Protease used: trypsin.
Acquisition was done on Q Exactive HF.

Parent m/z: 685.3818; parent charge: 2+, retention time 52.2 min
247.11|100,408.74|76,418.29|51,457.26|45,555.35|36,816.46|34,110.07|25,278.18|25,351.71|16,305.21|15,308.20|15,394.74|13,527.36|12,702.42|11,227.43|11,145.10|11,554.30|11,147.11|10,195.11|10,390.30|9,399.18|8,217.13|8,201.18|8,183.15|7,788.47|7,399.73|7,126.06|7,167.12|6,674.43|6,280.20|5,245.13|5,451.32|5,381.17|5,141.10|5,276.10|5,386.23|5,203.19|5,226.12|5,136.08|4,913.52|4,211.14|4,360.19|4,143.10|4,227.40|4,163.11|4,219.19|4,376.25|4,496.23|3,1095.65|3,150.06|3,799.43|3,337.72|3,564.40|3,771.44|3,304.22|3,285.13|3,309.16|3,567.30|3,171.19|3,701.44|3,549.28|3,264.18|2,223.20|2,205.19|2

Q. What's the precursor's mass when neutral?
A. M = (m/z − 1.00728) × 2 = 1368.749 Da.

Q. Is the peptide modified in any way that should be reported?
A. Yep: an iTRAQ 8-plex tag on the N-terminus.

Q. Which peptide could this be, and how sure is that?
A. (+304.21)-IHFNPPLPM
Est. probability: 0.99

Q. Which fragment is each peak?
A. 150.06 = y1, 247.11 = y2, 360.19 = y3, 554.30 = y5, 418.29 = b1, 555.35 = b2, 702.42 = b3, 816.46 = b4, 408.74 = b4^2, 913.52 = b5, 457.26 = b5^2, 799.43 = b4-NH3, 399.73 = b4-H2O^2, 390.30 = a1, 527.36 = a2, 674.43 = a3, 788.47 = a4, 167.12 = internal-PP-CO, 183.15 = internal-PL-CO, 195.11 = internal-PP, 211.14 = internal-PL, 285.13 = internal-HF, 308.20 = internal-PPL, 399.18 = internal-HFN, 110.07 = H immonium

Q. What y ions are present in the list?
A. y1, y2, y3 and y5.

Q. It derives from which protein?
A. Amine oxidase (MAOB, A0A452FZL6), residues 132 to 140.